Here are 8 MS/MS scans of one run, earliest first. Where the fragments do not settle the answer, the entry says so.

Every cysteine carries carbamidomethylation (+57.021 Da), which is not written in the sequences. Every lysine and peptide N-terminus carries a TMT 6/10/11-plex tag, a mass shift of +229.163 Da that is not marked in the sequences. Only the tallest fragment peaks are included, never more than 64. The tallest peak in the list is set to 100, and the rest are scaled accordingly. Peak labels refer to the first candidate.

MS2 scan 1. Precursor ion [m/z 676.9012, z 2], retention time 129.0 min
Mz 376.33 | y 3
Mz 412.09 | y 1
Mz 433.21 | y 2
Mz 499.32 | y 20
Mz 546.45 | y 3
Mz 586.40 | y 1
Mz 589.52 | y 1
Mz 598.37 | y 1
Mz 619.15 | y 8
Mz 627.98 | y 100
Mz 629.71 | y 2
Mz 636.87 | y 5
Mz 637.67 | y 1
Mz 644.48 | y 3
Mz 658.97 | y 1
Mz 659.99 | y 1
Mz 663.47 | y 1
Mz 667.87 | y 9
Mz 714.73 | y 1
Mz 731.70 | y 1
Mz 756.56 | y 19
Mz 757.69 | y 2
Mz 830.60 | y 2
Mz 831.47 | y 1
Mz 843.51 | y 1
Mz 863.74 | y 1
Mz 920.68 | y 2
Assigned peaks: 376.33 = y1 +K; 433.21 = y2 +G; 546.45 = y3 +I; 756.56 = y5 +PI; 499.32 = b3-H3PO4; 627.98 = prec-H3PO4++; 667.87 = prec-H2O++; 757.69 = y5 iso1
Proposed peptides:
- S(+79.97)LSPIIGK | fairly high
- SLS(+79.97)PIIGK | very low
Too few site-determining ions to place the modification firmly.
Mass error: -0.3 ppm | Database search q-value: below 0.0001

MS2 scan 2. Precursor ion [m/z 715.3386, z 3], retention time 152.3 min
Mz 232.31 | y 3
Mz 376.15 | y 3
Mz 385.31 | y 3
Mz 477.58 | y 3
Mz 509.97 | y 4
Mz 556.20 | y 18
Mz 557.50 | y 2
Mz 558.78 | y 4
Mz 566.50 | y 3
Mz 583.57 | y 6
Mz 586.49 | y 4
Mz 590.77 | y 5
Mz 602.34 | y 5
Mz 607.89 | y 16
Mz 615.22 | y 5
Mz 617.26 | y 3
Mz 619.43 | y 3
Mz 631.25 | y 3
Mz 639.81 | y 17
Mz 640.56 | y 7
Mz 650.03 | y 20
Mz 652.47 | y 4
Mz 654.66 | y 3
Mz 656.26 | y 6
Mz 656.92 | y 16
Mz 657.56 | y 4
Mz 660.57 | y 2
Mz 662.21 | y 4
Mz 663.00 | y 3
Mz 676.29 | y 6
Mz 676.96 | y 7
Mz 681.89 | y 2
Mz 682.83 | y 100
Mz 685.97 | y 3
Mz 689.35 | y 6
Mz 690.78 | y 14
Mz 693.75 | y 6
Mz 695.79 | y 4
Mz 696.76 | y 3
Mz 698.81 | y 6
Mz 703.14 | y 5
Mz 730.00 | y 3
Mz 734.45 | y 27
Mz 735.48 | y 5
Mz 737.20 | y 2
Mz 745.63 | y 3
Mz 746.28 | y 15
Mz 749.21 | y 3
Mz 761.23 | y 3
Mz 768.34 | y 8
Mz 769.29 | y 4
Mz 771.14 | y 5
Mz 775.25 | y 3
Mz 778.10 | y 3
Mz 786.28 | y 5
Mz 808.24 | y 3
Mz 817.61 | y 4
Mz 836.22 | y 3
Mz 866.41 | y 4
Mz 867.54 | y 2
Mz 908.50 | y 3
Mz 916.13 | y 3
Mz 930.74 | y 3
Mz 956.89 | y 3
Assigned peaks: 734.45 = y6; 639.81 = y10++; 746.28 = y12++ +PD; 866.41 = b6; 556.20 = b4-H3PO4; 768.34 = b6-H3PO4; 509.97 = b8-H3PO4++; 566.50 = b9-H3PO4++; 656.92 = b10-H3PO4++; 682.83 = prec-H3PO4+++; 735.48 = y6 iso1; 769.29 = b6-H3PO4 iso1; 867.54 = b6 iso1
Proposed peptides:
- SAVS(+79.97)PDLHIT(+79.97)PIYEGR | medium
- S(+79.97)AVSPDLHIT(+79.97)PIYEGR | very low
Too few site-determining ions to place the modification firmly.

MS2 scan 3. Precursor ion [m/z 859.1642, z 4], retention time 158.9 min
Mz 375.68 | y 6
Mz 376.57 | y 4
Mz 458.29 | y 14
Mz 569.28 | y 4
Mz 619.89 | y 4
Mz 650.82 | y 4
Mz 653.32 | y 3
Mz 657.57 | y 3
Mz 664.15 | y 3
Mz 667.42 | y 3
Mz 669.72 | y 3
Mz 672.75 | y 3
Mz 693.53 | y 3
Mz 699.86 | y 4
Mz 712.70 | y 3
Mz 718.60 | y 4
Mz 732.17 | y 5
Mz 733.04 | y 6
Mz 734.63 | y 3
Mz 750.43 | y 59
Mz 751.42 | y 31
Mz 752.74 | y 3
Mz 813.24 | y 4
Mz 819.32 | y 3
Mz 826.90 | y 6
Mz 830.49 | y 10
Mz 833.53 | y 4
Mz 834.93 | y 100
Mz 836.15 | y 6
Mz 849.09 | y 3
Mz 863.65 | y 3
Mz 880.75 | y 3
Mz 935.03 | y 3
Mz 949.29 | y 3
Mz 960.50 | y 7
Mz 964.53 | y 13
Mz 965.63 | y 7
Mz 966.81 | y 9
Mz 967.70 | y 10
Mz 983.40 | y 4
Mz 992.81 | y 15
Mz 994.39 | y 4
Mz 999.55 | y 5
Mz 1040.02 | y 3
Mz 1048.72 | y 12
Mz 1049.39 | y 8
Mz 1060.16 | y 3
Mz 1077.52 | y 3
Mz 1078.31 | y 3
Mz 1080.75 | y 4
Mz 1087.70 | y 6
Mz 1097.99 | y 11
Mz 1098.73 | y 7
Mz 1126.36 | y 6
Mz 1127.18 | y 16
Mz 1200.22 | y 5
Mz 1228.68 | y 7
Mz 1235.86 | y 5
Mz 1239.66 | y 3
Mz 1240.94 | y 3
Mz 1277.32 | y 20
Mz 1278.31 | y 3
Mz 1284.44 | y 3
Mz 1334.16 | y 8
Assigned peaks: 653.32 = y5; 750.43 = y6 +P; 863.65 = y7 +L; 964.53 = y8 +T; 1239.66 = y11 +GFA; 992.81 = y23+++; 458.29 = b2 +LD; 718.60 = b4 +PY; 833.53 = b5 +D; 966.81 = b12++; 1048.72 = b13++ +Y; 1097.99 = b14++ +V; 1200.22 = b16++ +GF; 999.55 = b13-H3PO4++; 1049.39 = b14-H3PO4++; 1077.52 = b15-H3PO4++; 1277.32 = b18-H2O++; 834.93 = prec-H3PO4++++; 965.63 = y8 iso1
Proposed peptides:
- LDPYDS(+79.97)SEDDKEYVGFATLPNQVHR | low
- LDPYDSS(+79.97)EDDKEYVGFATLPNQVHR | low
Too few site-determining ions to place the modification firmly.

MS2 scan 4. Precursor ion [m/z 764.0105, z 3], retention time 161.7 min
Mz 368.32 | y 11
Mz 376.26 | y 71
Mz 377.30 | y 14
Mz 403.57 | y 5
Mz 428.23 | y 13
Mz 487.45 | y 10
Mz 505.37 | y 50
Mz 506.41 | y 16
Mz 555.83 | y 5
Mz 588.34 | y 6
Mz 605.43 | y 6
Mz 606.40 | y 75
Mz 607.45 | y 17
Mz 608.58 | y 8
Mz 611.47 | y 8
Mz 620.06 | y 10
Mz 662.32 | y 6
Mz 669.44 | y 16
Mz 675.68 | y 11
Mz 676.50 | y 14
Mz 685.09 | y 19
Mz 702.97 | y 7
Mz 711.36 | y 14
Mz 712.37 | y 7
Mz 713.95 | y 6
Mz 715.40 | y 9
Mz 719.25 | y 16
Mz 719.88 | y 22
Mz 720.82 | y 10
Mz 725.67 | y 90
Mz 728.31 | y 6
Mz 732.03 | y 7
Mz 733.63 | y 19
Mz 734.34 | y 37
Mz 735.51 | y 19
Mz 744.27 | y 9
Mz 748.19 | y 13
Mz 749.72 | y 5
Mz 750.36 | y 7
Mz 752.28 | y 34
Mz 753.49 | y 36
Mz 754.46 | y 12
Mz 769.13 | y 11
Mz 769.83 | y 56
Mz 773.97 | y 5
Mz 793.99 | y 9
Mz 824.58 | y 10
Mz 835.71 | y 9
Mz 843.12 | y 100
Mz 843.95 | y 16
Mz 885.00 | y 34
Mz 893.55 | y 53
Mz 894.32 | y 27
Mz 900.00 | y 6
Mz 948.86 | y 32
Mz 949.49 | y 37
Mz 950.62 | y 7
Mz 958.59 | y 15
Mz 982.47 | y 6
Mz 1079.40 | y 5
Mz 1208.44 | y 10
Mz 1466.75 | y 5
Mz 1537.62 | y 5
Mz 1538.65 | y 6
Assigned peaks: 376.26 = y1 +K; 505.37 = y2 +E; 606.40 = y3 +T; 753.49 = y4 +F; 824.58 = y5 +A; 428.23 = b2 +VV; 1079.40 = b7; 1208.44 = b8 +E; 669.44 = b9++ +E; 1466.75 = b10 +E; 733.63 = b10++; 1537.62 = b11 +A; 843.12 = b12++ +F; 893.55 = b13++ +T; 487.45 = y2-H2O; 588.34 = y3-H2O; 744.27 = b4-H2O; 555.83 = b8-H3PO4++; 685.09 = b10-H3PO4++; 793.99 = b12-H3PO4++; 948.86 = b14-H2O++; 377.30 = y1 iso1; 506.41 = y2 iso1; 607.45 = y3 iso1; 754.46 = y4 iso1; 1538.65 = b11 iso1
Proposed peptides:
- VVS(+79.97)S(+79.97)TSEEEEAFTEK | very low
- VVSS(+79.97)TS(+79.97)EEEEAFTEK | very low
- VVS(+79.97)ST(+79.97)SEEEEAFTEK | very low
- VVSS(+79.97)T(+79.97)SEEEEAFTEK | very low
Too few site-determining ions to place the modification firmly.

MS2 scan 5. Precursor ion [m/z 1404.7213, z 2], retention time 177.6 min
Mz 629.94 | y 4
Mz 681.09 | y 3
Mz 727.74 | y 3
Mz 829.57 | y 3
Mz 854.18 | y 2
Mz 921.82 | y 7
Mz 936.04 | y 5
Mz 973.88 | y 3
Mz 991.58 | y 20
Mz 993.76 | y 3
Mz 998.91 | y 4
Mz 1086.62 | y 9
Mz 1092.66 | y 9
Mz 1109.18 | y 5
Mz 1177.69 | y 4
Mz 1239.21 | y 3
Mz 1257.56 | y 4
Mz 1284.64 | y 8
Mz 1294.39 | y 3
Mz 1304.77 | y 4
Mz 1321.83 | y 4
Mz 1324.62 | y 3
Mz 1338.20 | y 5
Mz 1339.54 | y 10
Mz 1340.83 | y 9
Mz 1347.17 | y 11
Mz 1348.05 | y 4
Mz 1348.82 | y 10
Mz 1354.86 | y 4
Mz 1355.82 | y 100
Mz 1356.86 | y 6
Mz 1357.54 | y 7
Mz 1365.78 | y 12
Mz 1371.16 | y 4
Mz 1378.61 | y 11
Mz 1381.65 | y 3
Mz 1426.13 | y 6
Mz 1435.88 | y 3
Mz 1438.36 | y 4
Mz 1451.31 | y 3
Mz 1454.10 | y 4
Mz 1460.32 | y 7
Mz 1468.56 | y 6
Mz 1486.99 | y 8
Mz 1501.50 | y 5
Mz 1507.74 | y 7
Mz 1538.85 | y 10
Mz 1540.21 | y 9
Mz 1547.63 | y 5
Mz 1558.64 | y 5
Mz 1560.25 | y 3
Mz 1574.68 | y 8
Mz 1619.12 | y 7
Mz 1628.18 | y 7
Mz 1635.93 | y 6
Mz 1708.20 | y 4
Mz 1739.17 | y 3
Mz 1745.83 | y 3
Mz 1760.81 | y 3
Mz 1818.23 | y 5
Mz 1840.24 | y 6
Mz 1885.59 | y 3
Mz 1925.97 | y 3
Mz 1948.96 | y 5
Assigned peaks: 991.58 = y7; 1340.83 = y10 +PHD; 1435.88 = y11-H2O; 1257.56 = b10-H3PO4
Proposed peptides:
- IGS(+79.97)TTNPFLDIPHDPNAAVYK | low
- IGST(+79.97)TNPFLDIPHDPNAAVYK | very low
- IGSTT(+79.97)NPFLDIPHDPNAAVYK | very low
Too few site-determining ions to place the modification firmly.

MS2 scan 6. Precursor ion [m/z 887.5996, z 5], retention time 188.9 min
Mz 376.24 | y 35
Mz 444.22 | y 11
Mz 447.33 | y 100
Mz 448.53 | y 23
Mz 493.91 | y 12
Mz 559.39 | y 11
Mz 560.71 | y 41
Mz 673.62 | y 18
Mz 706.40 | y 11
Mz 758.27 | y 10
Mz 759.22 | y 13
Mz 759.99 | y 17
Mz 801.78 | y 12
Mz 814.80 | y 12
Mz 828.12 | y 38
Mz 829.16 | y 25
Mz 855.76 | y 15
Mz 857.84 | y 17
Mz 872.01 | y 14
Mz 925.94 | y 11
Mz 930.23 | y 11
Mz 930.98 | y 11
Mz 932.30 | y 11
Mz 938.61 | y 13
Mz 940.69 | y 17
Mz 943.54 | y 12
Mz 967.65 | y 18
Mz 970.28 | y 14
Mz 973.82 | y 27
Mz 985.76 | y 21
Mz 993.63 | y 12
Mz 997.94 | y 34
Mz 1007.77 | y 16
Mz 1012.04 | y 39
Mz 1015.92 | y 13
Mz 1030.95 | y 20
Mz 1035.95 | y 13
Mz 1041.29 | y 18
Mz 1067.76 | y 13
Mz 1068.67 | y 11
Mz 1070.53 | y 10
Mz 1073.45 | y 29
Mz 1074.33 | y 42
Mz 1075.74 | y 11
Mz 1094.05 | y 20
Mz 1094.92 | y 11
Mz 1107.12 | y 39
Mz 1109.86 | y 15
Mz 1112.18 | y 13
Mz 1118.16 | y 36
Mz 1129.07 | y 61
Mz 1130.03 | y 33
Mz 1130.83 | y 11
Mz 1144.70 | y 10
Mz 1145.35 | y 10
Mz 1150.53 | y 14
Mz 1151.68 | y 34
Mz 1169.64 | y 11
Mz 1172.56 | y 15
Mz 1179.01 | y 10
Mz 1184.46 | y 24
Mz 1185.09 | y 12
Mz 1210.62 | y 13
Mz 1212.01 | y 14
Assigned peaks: 376.24 = y1 +K; 447.33 = y2 +A; 560.71 = y3 +L; 673.62 = y4 +I; 828.12 = b12++; 1129.07 = b18++; 1210.62 = b19++ +Y; 559.39 = a3
Proposed peptides:
- IDEPNTPYHNMIGDDEDAYSDSEGNEVMT(+79.97)PDILAK | very low
- IDEPNTPYHNMIGDDEDAYSDS(+79.97)EGNEVMTPDILAK | very low
- IDEPNTPYHNMIGDDEDAYS(+79.97)DSEGNEVMTPDILAK | very low
- IDEPNTPYHNMIGDDEDAY(+79.97)SDSEGNEVMTPDILAK | very low
Too few site-determining ions to place the modification firmly.

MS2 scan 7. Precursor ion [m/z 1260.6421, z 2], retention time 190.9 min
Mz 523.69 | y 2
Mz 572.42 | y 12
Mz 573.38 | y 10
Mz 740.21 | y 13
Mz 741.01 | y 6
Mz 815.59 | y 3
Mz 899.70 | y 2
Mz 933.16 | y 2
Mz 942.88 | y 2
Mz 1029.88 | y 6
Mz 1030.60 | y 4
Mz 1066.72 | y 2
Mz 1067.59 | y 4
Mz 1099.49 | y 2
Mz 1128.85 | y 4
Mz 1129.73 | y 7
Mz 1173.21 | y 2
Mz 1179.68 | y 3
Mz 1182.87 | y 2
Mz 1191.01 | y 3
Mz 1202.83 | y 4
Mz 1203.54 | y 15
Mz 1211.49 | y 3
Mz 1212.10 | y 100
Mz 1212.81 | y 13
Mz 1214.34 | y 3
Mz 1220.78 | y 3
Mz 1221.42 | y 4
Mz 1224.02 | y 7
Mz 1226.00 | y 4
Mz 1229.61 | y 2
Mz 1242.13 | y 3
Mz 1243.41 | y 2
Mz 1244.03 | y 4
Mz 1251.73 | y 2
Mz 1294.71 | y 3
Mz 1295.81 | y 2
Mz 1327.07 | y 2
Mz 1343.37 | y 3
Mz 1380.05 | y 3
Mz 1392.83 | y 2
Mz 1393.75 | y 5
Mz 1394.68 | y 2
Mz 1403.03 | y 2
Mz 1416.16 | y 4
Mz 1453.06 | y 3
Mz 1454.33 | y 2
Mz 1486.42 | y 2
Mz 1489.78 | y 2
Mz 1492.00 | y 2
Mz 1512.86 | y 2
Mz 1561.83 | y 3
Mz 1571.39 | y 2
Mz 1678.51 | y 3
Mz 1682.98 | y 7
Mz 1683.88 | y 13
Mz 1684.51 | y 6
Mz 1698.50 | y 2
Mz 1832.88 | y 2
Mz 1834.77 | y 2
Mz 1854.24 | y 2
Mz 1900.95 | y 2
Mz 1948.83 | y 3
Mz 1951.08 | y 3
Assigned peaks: 523.69 = y2 +FK; 942.88 = y6; 1029.88 = y7 +S; 1128.85 = y8 +V; 1244.03 = y9 +D; 1682.98 = y13; 572.42 = b4; 1392.83 = b11; 1492.00 = b12 +V; 1854.24 = b15 +SQF; 1066.72 = b9-H3PO4; 1179.68 = b10-H3PO4; 1294.71 = b11-H3PO4; 1393.75 = b12-H3PO4; 1561.83 = b13-NH3; 1212.10 = prec-H3PO4++; 1295.81 = b11-H3PO4 iso1; 1394.68 = b12-H3PO4 iso1
Proposed peptides:
- LGGDVS(+79.97)PTQIDVSQFGSFK | high
Mass error: -0.7 ppm

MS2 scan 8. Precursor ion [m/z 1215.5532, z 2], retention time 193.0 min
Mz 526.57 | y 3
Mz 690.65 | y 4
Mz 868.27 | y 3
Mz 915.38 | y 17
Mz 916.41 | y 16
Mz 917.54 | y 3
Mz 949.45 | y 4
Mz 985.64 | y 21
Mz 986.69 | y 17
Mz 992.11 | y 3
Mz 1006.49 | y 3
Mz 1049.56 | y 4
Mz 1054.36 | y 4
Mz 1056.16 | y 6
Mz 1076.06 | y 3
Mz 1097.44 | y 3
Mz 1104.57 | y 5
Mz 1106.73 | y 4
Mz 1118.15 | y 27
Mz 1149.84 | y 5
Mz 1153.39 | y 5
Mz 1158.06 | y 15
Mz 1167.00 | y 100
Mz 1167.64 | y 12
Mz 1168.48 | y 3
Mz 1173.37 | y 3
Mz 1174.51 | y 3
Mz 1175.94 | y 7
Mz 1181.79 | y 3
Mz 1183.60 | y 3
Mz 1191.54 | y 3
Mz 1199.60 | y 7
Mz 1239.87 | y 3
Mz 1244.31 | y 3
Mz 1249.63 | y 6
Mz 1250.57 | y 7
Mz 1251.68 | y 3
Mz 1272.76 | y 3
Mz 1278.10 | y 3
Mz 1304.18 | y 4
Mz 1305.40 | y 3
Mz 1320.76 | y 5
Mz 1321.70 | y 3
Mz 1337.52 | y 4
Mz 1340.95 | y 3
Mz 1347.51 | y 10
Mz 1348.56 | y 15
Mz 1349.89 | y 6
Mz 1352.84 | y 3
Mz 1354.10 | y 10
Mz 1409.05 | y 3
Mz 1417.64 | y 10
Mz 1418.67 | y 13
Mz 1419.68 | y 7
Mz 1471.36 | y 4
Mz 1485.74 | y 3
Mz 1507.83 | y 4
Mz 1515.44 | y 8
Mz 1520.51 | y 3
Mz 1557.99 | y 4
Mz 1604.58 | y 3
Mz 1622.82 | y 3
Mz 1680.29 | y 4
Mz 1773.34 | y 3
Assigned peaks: 915.38 = y8; 1153.39 = y10 +AS(+79.97); 1347.51 = y12 +PP; 916.41 = b6; 1348.56 = b10; 1417.64 = b11-H3PO4; 1167.00 = prec-H3PO4++; 917.54 = b6 iso1
Proposed peptides:
- SPFEIIS(+79.97)PPAS(+79.97)PPEMTGQR | fairly high
Mass error: -1.0 ppm | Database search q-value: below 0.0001

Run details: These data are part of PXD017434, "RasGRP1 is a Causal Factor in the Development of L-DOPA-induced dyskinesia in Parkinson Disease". The biological material was derived from Mus musculus. The study asks how striatal RasGRP1 contributes to L-DOPA-induced dyskinesia in a 6-hydroxydopamine lesioned mouse model of Parkinson disease. Striatum from wild type and RasGRP1 knockout mice treated with L-DOPA was analysed by TMT-labelled phosphoproteomics, with both genotypes multiplexed in each plex. Recorded for this sample: material: striatum; treatment: L-DOPA; extract: phosphopeptide enrichment (Fe-NTA). Digested with trypsin. MS2 spectra: CID, acquired on Orbitrap Fusion. Low-resolution MS/MS; allow 0.5 m/z on fragment masses.